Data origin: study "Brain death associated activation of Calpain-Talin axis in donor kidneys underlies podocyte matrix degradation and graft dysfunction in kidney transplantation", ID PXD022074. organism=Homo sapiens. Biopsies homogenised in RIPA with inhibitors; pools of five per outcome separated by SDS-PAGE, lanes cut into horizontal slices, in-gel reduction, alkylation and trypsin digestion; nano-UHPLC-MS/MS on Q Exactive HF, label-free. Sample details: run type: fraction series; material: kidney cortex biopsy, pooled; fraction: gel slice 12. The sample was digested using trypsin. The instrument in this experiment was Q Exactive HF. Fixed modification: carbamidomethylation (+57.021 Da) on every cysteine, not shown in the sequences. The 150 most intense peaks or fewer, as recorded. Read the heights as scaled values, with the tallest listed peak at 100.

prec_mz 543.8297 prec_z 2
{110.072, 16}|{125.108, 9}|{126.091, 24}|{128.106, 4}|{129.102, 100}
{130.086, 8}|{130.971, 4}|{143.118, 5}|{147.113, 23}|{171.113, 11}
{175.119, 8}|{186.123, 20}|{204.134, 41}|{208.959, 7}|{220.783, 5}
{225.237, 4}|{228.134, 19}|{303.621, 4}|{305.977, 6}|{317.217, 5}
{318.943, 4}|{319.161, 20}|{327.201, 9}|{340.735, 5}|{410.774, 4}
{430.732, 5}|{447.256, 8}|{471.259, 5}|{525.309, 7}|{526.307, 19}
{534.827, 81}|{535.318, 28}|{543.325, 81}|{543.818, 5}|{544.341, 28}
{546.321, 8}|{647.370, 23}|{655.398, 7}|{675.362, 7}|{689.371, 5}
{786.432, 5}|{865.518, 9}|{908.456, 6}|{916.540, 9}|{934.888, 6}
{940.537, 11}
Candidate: (ac)-KGVITVKDGK
Probability: 60%
Lower-ranked matches: K(ac)GVITVKDGK [25%]
From protein: 60 kDa heat shock protein, mitochondrial (HSPD1, P10809)
Location: 196-205
Measured neutral mass: 1085.645 Da
Matched peaks, taking the likeliest candidate: 129.102 [y1-H2O], 130.086 [y1-NH3], 143.118 [a1], 147.113 [y1], 171.113 [b1], 186.123 [y2-H2O], 204.134 [y2], 228.134 [b2], 319.161 [y3], 327.201 [b3], 447.256 [y4], 534.827 [p-H2O++], 535.318 [p-NH3++], 546.321 [y5], 647.370 [y6], 865.518 [b8-H2O], 916.540 [y9], 940.537 [b9]